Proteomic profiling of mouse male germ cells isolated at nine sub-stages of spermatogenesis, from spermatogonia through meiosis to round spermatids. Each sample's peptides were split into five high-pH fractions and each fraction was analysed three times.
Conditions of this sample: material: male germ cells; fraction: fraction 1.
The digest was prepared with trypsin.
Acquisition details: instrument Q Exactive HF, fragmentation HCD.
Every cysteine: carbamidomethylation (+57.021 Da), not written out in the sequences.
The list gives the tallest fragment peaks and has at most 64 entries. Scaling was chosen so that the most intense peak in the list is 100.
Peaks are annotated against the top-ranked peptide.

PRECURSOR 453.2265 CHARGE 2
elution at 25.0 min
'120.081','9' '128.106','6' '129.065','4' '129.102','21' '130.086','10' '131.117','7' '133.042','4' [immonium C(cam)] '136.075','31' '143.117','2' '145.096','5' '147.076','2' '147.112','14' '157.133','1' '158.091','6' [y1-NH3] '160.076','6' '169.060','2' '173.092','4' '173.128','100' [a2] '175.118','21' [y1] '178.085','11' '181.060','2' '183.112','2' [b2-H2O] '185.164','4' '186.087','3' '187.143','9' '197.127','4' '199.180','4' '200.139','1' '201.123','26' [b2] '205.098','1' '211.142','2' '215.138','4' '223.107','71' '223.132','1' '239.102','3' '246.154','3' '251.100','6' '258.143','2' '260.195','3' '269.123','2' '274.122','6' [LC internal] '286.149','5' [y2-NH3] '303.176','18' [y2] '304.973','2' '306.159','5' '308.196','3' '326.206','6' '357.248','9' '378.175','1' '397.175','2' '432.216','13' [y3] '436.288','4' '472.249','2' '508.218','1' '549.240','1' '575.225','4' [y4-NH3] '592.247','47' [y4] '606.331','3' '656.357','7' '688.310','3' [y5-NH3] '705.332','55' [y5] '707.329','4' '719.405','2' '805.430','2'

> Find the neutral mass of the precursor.
904.438 Da, from (m/z − 1.00728) × 2.

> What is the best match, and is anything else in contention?
SLLCEQR
Reliability: 99%
Other candidates: nothing close

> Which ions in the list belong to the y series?
y1, y2, y3, y4 and y5.

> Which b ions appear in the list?
b2.

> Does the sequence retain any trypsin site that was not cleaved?
None present.

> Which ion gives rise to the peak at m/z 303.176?
m/z 303.176, ion y2, the last 2 residues (QR), charge 1+.